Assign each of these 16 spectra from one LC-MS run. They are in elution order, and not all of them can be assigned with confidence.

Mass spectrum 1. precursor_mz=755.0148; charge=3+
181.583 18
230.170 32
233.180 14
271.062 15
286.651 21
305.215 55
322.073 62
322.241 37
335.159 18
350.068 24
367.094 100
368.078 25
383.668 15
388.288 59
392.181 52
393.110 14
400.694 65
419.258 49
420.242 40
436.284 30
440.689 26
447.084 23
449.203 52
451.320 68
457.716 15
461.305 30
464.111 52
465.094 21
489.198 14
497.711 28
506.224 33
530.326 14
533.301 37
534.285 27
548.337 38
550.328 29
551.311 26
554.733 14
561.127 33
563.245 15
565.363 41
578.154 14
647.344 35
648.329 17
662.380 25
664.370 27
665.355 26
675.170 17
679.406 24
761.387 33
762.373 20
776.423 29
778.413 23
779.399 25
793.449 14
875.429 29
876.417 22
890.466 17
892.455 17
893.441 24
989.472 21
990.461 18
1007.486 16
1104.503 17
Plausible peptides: no peptide assigned
Precursor neutral mass: 2262.023 Da

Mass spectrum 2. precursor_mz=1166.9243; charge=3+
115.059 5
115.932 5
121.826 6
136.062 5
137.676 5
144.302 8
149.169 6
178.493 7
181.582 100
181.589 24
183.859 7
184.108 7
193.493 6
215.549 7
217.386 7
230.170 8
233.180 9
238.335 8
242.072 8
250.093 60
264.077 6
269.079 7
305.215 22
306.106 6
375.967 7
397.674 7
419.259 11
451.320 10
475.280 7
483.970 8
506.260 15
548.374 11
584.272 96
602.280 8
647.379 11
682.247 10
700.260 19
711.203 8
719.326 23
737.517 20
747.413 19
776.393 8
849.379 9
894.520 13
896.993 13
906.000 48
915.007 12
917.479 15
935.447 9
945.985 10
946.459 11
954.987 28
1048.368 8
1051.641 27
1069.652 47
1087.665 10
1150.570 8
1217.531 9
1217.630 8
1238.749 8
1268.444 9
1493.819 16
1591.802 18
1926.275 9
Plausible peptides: no peptide assigned
Precursor neutral mass: 3497.751 Da

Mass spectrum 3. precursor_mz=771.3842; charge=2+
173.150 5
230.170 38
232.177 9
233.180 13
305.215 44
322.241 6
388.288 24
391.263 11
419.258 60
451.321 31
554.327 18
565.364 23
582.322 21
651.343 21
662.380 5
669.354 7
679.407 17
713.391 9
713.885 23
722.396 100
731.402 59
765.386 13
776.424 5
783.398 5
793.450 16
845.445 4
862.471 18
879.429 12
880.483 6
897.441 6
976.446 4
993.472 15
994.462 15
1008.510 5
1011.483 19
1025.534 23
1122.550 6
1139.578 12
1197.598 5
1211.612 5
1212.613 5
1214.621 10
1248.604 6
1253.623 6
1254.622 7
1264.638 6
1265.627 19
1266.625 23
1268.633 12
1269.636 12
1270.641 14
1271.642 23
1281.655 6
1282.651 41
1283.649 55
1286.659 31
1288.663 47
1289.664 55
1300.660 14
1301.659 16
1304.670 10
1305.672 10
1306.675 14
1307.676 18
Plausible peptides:
- (+304.21)-NYS(+79.97)NNNK(+304.21), 95%
Calculated mass: 1540.7532 Da
Precursor neutral mass: 1540.754 Da
Matched peaks:
722.396	p-H3PO4^2
419.258	b_1
305.215	tag ion
451.321	y_1
565.364	y_2
1025.534	y_6-H3PO4
582.322	b_2
651.343	b_3-H3PO4
554.327	a_2
862.471	y_5-H3PO4
679.407	y_3
793.450	y_4
993.472	b_6-H3PO4
765.386	b_4-H3PO4
879.429	b_5-H3PO4
391.263	a_1
662.380	y_3-NH3
776.424	y_4-NH3

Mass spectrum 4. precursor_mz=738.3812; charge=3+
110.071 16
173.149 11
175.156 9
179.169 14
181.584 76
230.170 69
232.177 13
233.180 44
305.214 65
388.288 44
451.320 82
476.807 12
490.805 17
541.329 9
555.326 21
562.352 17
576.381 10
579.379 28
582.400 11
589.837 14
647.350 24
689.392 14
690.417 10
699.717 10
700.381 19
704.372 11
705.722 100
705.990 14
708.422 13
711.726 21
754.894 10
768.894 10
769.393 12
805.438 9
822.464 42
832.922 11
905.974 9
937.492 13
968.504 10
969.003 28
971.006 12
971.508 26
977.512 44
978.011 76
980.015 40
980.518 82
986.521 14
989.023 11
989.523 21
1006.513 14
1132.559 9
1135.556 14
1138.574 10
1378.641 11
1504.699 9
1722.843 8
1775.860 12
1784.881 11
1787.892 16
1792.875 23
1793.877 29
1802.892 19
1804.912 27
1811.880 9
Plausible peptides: none found
Precursor neutral mass: 2212.122 Da

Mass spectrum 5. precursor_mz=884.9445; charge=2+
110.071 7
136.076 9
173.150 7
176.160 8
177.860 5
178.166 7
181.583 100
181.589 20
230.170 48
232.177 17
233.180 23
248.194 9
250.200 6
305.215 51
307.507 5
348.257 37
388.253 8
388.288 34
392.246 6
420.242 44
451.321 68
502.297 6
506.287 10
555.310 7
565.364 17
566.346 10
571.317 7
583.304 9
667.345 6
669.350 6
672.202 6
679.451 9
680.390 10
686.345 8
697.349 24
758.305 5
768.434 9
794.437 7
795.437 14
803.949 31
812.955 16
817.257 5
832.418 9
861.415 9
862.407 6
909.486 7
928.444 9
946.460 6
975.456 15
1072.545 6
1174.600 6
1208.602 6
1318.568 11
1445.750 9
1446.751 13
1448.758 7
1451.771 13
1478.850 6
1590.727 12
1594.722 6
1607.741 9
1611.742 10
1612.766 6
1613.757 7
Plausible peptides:
- (+304.21)-DYNYNNNDK(+304.21) isolated at M+1, 90%
Calculated mass: 1766.8721 Da
Precursor neutral mass: 1767.874 Da (M+1 peak)
Matched peaks:
451.321	y_1
305.215	tag ion
420.242	b_1
697.349	b_3
795.437	y_4 13C
566.346	y_2
680.390	y_3
136.076	immonium Y
583.304	b_2
555.310	a_2
794.437	y_4
669.350	a_3
392.246	a_1

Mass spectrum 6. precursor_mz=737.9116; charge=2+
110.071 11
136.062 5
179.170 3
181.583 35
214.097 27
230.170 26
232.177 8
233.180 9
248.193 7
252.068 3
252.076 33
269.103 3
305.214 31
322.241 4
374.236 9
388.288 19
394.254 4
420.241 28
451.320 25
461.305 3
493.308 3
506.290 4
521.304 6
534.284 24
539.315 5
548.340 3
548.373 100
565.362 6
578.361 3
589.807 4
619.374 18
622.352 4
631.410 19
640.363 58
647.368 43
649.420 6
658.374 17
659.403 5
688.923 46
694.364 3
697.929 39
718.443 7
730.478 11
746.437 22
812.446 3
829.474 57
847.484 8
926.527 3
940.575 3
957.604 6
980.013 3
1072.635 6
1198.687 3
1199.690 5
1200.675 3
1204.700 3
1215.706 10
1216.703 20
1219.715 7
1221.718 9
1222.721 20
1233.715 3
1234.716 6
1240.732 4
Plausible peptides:
- (+304.21)-DNLVT(+79.97)PK(+304.21), 90%
Calculated mass: 1473.8089 Da
Precursor neutral mass: 1473.809 Da
Matched peaks:
548.373	y_2
829.474	b_5-H3PO4
688.923	p-H3PO4^2
647.368	b_3
305.214	tag ion
420.241	b_1
451.320	y_1
534.284	b_2
746.437	b_4
631.410	y_3-H3PO4
619.374	a_3
730.478	y_4-H3PO4
718.443	a_4
957.604	y_6-H3PO4
506.290	a_2
926.527	b_6-H3PO4

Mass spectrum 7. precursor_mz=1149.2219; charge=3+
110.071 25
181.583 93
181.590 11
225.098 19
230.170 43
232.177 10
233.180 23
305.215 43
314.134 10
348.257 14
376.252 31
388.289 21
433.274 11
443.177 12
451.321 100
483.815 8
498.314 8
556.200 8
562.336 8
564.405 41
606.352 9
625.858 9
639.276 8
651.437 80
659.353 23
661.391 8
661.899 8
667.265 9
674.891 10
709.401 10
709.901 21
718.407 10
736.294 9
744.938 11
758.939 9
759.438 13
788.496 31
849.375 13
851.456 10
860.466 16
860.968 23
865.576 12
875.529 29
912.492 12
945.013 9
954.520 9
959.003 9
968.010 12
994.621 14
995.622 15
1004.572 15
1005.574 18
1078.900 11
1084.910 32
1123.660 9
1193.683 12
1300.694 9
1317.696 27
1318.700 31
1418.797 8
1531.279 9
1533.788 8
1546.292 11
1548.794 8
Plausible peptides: no confident match
Precursor neutral mass: 3444.644 Da

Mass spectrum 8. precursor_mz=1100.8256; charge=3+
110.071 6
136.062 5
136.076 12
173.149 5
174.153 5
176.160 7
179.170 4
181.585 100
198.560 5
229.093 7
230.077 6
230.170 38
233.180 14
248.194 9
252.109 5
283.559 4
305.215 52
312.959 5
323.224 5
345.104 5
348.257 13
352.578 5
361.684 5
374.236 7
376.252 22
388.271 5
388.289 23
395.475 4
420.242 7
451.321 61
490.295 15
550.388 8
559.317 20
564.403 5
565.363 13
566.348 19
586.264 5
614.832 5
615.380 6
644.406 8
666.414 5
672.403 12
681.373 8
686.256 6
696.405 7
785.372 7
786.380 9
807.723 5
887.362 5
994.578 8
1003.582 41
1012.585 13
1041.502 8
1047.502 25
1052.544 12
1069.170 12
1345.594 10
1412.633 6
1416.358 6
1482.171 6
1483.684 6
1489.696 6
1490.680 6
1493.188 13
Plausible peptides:
- (+304.21)-ANS(+79.97)ISNFSM(+15.99)TYDRESGGNSNSDDK(+304.21), 80%
- (+304.21)-ANSIS(+79.97)NFSM(+15.99)TYDRESGGNSNSDDK(+304.21), 5%
The site of the modification is ambiguous.
Precursor neutral mass: 3299.455 Da
Matched peaks, taking the likeliest candidate:
451.321	y_1
305.215	tag ion
376.252	b_1
559.317	b_3-H3PO4
566.348	y_2
490.295	b_2
348.257	a_1
136.076	immonium Y
672.403	b_4-H3PO4
681.373	y_3
785.372	y_12^2
229.093	int(GGN)

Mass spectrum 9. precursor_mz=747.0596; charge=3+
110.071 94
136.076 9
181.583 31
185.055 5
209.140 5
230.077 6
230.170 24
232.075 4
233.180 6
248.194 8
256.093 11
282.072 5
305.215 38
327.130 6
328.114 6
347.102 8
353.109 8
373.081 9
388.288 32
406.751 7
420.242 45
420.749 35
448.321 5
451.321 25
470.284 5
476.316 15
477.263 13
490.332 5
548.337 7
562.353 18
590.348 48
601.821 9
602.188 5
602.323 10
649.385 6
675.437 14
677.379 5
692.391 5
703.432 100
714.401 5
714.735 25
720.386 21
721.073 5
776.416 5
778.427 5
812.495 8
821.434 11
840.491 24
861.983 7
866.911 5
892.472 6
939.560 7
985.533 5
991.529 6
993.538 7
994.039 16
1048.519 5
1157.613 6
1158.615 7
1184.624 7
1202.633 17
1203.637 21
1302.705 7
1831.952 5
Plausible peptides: unknown
Precursor neutral mass: 2238.157 Da

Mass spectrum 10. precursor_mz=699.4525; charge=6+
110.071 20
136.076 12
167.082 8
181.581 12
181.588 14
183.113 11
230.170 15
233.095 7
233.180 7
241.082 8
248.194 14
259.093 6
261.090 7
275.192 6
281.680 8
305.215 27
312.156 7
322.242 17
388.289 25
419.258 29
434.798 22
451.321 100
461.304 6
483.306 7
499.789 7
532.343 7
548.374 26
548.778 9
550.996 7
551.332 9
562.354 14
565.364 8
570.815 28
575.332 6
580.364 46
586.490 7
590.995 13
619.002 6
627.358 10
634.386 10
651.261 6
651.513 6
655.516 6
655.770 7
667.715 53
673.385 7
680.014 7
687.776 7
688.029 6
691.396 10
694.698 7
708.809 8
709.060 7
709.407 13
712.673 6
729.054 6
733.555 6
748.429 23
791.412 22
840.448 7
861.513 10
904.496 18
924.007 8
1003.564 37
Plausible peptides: no reliable match
Precursor neutral mass: 4190.671 Da

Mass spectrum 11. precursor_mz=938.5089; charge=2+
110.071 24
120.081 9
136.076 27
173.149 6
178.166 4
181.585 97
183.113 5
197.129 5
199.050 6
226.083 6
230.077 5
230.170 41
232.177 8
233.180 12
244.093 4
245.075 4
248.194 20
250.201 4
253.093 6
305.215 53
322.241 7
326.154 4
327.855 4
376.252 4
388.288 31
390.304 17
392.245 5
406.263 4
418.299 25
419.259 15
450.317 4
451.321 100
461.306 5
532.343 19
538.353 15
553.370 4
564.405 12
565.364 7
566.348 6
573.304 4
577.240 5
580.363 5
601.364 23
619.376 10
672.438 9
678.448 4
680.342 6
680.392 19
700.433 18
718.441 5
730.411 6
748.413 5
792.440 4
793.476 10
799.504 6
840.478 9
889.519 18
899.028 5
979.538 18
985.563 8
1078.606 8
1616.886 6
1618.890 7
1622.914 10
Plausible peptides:
- (+304.21)-INS(+79.97)VVGEINDK(+304.21), 99%
Calculated mass: 1875.0000 Da
Precursor neutral mass: 1875.003 Da
Matched peaks:
451.321	y_1
305.215	tag ion
418.299	b_1
601.364	b_3-H3PO4
532.343	b_2
680.392	y_3
889.519	p-H3PO4^2
979.538	y_6
700.433	b_4-H3PO4
390.304	a_1
793.476	y_4
985.563	b_7-H3PO4
1078.606	y_7
566.348	y_2
799.504	b_5-H3PO4

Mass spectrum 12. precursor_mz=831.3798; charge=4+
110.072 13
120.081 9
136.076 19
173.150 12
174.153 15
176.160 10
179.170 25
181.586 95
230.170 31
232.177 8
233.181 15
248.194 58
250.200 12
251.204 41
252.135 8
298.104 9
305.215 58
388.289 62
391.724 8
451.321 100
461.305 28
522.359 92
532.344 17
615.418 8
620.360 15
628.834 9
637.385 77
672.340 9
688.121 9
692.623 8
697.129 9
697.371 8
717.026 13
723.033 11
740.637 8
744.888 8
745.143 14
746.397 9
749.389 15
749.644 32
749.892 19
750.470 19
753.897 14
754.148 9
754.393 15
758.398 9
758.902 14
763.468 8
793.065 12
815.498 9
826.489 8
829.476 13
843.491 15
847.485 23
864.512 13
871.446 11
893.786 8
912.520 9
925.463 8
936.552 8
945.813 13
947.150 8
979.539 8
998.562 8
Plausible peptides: unknown
Precursor neutral mass: 3321.490 Da

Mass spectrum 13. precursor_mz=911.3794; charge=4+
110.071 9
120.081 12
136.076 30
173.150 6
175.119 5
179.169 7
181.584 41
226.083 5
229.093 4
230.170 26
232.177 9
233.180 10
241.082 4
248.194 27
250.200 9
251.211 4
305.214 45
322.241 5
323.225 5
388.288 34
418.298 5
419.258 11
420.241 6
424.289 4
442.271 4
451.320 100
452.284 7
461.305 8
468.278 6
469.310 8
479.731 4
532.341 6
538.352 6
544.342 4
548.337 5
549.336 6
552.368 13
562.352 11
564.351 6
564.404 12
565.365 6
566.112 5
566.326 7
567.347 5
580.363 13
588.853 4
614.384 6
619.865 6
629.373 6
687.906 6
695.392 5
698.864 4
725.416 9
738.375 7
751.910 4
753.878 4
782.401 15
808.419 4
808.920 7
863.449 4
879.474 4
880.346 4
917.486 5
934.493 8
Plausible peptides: no reliable match
Precursor neutral mass: 3641.488 Da

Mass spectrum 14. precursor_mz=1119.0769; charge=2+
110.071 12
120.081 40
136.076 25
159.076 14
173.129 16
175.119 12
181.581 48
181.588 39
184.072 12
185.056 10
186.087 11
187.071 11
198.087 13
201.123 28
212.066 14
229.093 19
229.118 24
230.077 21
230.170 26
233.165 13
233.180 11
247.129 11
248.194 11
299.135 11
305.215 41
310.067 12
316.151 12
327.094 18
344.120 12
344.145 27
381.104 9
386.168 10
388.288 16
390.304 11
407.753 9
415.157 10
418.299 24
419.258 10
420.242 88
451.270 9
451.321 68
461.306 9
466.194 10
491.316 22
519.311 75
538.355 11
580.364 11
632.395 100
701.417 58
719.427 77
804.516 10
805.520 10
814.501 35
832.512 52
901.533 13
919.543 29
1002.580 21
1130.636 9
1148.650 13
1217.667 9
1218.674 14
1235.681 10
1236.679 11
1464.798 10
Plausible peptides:
- (+304.21)-DVISISTQSIDIDANNDL, 99%
Calculated mass: 2236.1395 Da
Precursor neutral mass: 2236.139 Da
Matched peaks:
632.395	b_3
420.242	b_1
719.427	b_4
519.311	b_2
701.417	b_4-H2O
832.512	b_5
305.215	tag ion
814.501	b_5-H2O
919.543	b_6
201.123	int(IS)
344.145	y_3-NH3
229.118	y_2-H2O
491.316	a_2
230.077	int(ND)
1002.580	b_7-H2O
229.093	int(NN)
173.129	int(IS-CO)
159.076	int(DA-CO)
901.533	b_6-H2O
1148.650	b_8
344.120	int(NND)
316.151	int(SID)
247.129	y_2
186.087	int(AN)
187.071	int(DA)
1236.679	b_9 13C
415.157	int(DANN)
1235.681	b_9
804.516	a_5
1130.636	b_8-H2O
1217.667	b_9-H2O

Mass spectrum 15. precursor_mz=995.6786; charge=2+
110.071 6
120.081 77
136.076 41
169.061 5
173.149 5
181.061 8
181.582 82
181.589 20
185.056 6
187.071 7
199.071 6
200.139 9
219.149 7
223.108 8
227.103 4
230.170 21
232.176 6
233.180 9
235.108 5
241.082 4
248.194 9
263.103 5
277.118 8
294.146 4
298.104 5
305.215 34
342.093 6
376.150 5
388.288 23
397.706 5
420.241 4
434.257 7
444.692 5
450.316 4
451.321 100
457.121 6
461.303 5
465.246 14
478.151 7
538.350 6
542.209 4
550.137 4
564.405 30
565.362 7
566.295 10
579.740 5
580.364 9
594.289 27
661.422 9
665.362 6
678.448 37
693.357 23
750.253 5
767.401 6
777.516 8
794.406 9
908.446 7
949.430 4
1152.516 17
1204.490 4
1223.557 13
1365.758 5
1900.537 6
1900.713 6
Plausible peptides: unidentified
Precursor neutral mass: 1989.343 Da

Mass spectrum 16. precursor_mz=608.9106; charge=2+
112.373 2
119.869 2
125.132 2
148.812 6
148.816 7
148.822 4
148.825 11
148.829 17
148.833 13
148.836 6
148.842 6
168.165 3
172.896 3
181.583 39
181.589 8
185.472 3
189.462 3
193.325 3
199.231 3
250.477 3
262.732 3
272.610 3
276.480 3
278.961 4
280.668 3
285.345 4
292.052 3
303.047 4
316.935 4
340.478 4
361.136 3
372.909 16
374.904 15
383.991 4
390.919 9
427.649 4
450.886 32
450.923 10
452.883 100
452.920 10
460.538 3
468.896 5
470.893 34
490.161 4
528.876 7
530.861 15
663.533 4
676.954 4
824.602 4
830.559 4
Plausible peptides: unidentified
Precursor neutral mass: 1215.807 Da

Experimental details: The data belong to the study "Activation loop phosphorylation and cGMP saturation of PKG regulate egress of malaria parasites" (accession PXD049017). The analysed material came from Plasmodium falciparum 3D7. Saponin-lysed schizonts, urea extraction, LysC/trypsin digestion, TMTpro 18-plex labelling, SMOAC (TiO2 and Fe-NTA) phosphopeptide enrichment, high-pH reversed-phase fractionation; nanoLC on 50 cm EASY-Spray column, Orbitrap DDA with HCD MS2 and SPS MS3. Conditions of this sample: strain: 3D7; material: schizonts; treatment: compound 2 for 2 h then washout for 15 min; extract: phosphopeptides (SMOAC TiO2 and Fe-NTA), high pH reversed-phase fraction; tmt mix: PKG-GFP control, pkg T695A and pkg T695E lines (rapamycin treated), 3 biological x 2 technical replicates; fraction: 4. The protease used was trypsin. Fragmentation: HCD; instrument: Orbitrap Eclipse.